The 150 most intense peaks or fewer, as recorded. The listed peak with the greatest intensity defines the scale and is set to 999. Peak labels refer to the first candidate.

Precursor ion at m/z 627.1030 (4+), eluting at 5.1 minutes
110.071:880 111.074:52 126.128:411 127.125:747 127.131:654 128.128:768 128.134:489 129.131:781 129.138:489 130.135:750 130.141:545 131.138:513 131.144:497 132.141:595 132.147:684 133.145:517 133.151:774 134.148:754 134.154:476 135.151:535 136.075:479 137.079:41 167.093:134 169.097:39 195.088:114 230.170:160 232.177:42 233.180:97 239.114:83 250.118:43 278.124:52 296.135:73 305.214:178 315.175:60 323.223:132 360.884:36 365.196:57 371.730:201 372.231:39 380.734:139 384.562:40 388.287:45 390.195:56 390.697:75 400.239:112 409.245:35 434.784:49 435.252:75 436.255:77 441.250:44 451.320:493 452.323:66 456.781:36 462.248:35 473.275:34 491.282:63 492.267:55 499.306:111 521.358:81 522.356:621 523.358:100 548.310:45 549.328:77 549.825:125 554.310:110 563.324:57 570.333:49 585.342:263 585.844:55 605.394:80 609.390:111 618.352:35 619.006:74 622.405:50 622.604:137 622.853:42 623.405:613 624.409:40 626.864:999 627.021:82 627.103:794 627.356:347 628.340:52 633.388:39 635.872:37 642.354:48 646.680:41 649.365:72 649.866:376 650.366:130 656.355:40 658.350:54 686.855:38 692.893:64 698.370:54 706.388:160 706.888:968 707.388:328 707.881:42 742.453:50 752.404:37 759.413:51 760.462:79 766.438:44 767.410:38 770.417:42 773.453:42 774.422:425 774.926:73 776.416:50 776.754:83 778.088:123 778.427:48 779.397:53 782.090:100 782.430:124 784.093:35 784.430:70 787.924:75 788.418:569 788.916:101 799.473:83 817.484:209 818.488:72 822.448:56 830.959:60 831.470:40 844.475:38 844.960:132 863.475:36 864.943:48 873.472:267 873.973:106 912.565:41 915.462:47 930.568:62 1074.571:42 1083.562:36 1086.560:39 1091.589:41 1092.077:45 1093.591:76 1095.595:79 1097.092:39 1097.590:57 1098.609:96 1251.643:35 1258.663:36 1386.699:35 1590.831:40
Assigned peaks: 110.071 -> imm. H | 111.074 -> imm. H iso1 | 126.128 -> reporter | 127.125 -> reporter | 127.131 -> reporter | 128.128 -> reporter | 128.134 -> reporter | 129.131 -> reporter | 129.138 -> reporter | 130.135 -> reporter | 130.141 -> reporter | 131.138 -> reporter | 131.144 -> reporter | 132.141 -> reporter | 132.147 -> reporter | 133.145 -> reporter | 133.151 -> reporter | 134.148 -> reporter | 134.154 -> reporter | 135.151 -> reporter | 136.075 -> imm. Y | 137.079 -> imm. Y iso1 | 167.093 -> GH-CO internal | 195.088 -> GH internal | 239.114 -> HT internal | 278.124 -> GHT-H2O internal | 296.135 -> GHT internal | 305.214 -> whole tag | 371.730 -> y4-H2O²⁺ | 372.231 -> y4-H2O²⁺ iso1 | 380.734 -> y4²⁺ | 400.239 -> y5-H2O²⁺ | 409.245 -> y5²⁺ | 434.784 -> b2²⁺ | 436.255 -> b1 | 451.320 -> y1 | 452.323 -> y1 iso1 | 456.781 -> y6-H2O²⁺ | 499.306 -> b3²⁺ | 522.356 -> y2 | 523.358 -> y2 iso1 | 549.825 -> b4²⁺ | 585.342 -> b5²⁺ | 585.844 -> b5²⁺ iso1 | 605.394 -> y3-H2O | 622.604 -> parent-H2O⁴⁺ | 622.853 -> parent-NH3⁴⁺ | 623.405 -> y3 | 624.409 -> y3 iso1 | 627.103 -> parent⁴⁺ | 627.356 -> parent⁴⁺ iso1 | 649.866 -> b6²⁺ | 650.366 -> b6²⁺ iso1 | 698.370 -> b7-NH3²⁺ | 706.888 -> b7²⁺ | 707.388 -> b7²⁺ iso1 | 742.453 -> y4-H2O | 760.462 -> y4 | 788.418 -> b8²⁺ | 788.916 -> b8²⁺ iso1 | 799.473 -> y5-H2O | 817.484 -> y5 | 818.488 -> y5 iso1 | 844.960 -> b9²⁺ | 873.472 -> b10²⁺ | 873.973 -> b10²⁺ iso1 | 912.565 -> y6-H2O | 930.568 -> y6
Peptide call: [TMTpro]-MK[TMTpro]ETAENYLGHTAK[TMTpro]
Assignment confidence: 99%
Other contenders: none close
Error: -2.0 ppm
Matched intensity: 77%
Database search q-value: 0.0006
Species: Homo sapiens
Neutral mass: 2504.383 Da
Stretches of unproven order: none

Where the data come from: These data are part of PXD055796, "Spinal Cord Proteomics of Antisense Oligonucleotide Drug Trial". The sample is from Homo sapiens. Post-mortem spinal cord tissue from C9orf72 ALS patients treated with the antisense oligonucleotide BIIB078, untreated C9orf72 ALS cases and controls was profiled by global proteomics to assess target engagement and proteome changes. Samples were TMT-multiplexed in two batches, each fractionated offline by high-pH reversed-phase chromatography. Digestion protease: trypsin. Note that the data were acquired on Orbitrap Astral with HCD fragmentation.